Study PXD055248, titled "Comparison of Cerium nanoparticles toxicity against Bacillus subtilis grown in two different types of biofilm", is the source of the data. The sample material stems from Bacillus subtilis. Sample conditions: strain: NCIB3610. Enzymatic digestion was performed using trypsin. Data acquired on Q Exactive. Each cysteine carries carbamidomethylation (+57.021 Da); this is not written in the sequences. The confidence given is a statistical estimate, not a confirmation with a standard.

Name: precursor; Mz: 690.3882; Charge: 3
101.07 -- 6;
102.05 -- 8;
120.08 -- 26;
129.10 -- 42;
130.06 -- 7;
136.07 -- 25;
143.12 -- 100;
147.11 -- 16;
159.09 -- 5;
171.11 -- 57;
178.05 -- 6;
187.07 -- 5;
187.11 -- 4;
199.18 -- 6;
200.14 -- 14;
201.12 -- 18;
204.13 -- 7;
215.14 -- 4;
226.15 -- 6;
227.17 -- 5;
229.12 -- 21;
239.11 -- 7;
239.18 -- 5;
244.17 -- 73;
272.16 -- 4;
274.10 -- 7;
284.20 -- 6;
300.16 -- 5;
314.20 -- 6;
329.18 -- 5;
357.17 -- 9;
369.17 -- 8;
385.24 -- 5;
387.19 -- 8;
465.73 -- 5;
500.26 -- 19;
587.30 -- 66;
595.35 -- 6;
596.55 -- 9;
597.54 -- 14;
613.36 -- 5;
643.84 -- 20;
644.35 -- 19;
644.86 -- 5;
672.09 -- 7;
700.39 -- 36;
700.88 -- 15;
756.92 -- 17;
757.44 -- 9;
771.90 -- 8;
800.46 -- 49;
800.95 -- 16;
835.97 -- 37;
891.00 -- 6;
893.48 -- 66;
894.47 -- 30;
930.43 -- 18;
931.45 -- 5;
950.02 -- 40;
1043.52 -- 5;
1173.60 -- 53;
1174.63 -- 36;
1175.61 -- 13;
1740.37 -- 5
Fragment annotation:
147.11  y1
244.17  y2
187.11  y3 2+
1173.60  y10
587.30  y10 2+
643.84  y11 2+
700.39  y12 2+
756.92  y13 2+
800.46  y14 2+
835.97  y15 2+
893.48  y16 2+
950.02  y17 2+
171.11  b2
284.20  b3
129.10  y1-H2O
226.15  y2-H2O
143.12  a2
187.07  int(DA)
199.18  int(II-CO)
201.12  int(SL)
227.17  int(II)
229.12  int(ID)
272.16  int(ASL)
274.10  int(DAS)
300.16  int(IDA)
314.20  int(SLL)
385.24  int(ASLL)
387.19  int(IDAS)
101.07  imm. Q
102.05  imm. E
Top hit: GIIDASLLIPHRPNQAEPK
Assignment confidence: firm
Modifications: none; Molecular formula: C92H153N27O27; Theoretical neutral mass: 2068.1429 Da; Mass error: -0.1 ppm; Bonds covered: 11 of 18; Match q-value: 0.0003; Protein match: Putative dipeptidase YtjP (ytjP, O34944); Protein positions: 185-203; Neutral mass: 2068.143 Da; Residues the ladder does not order: G1-I2, P10-A16